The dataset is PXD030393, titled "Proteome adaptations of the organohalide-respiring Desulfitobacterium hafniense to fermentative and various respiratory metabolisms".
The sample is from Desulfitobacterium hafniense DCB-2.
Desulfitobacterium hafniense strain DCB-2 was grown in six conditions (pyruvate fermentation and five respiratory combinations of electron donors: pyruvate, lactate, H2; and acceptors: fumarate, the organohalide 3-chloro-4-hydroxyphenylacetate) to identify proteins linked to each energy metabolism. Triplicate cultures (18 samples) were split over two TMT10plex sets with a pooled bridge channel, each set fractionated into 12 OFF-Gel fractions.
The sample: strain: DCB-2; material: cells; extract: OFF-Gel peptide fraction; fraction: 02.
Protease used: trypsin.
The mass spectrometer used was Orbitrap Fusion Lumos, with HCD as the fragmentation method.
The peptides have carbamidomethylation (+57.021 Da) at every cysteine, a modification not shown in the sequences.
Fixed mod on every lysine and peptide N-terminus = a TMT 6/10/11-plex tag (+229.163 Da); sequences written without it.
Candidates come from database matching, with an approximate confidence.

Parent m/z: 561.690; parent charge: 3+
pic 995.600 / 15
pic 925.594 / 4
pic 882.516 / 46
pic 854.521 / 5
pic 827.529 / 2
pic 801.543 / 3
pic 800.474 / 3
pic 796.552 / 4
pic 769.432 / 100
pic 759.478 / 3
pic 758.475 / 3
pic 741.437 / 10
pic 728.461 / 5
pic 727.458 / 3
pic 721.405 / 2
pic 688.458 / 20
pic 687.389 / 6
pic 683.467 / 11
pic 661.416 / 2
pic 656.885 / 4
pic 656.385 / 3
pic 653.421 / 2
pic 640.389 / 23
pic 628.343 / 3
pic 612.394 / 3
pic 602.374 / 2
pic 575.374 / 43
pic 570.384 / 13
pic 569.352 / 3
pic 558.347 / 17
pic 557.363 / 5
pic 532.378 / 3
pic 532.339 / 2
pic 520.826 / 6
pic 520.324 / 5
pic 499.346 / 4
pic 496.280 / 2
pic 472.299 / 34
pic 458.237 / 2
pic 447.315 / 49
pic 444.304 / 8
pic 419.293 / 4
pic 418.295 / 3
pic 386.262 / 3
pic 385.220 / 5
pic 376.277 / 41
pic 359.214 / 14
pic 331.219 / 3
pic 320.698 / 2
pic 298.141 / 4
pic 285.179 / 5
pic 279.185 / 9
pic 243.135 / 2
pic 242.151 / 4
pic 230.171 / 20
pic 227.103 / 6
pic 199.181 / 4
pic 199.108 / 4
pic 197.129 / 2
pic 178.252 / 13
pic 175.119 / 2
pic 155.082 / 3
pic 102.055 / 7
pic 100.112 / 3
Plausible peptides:
#1 ELPAELLIQAK | confident, 99%
Modified residues: only the fixed ones
Molecular formula: C72[13C]8H137N15[15N]2O21
Monoisotopic mass: 1682.0384 Da
Share of listed intensity explained: 75%
Cleavages seen: 10 of 10
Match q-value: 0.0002
Protein's organism: Desulfitobacterium hafniense
Neutral mass: 1682.048 Da
Order not fixed by the main ion series: none
Labelled peaks: 769.432 is b5; 447.315 is y2; 882.516 is b6; 575.374 is y3; 376.277 is y1; 472.299 is b2; 640.389 is b4; 688.458 is y4; 230.171 is cleaved tag; 558.347 is y3-NH3; 995.600 is b7; 359.214 is b1; 741.437 is a5; 444.304 is a2; 102.055 is E immonium; 557.363 is y3-H2O; 854.521 is a6; 298.141 is int(PAE); 242.151 is int(IQ); 331.219 is a1; 612.394 is a4; 801.543 is y5; 569.352 is b3; 243.135 is int(EL)